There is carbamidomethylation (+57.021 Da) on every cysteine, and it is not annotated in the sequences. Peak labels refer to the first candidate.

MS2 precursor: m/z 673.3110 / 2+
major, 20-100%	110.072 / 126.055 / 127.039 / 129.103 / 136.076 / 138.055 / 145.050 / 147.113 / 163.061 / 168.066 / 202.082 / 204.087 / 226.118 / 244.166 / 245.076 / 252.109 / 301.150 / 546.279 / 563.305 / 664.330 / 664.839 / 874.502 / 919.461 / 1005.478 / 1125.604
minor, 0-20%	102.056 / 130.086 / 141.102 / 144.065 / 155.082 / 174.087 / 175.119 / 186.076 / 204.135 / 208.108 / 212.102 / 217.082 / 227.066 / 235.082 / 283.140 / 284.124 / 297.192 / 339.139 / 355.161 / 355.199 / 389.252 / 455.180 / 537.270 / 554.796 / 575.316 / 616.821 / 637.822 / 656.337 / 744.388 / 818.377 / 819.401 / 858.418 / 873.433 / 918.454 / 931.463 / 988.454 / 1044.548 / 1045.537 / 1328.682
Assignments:
| m/z | ion |
|---|---|
| 147.113 | y1 +K |
| 244.166 | y2 +P |
| 744.388 | y7 |
| 873.433 | y8 +E |
| 988.454 | y9 +D |
| 245.076 | b2 +ED |
| 129.103 | y1-H2O |
| 130.086 | y1-NH3 |
| 355.199 | y3-NH3 |
| 227.066 | b2-H2O |
| 455.180 | b4-H2O |
| 102.056 | a1 |
| 217.082 | a2 |
Assignment: EDLDEATAEQPK
Probability: 99%
Modified residues: none | Chemical formula: C55H88N14O25 | Theoretical neutral mass: 1344.6045 Da | Intensity explained: 17% | Bonds covered: 6 of 11 | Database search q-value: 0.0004 | Observed mass: 1344.607 Da

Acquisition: The proteins were cleaved with trypsin. Method used for fragmentation: HCD.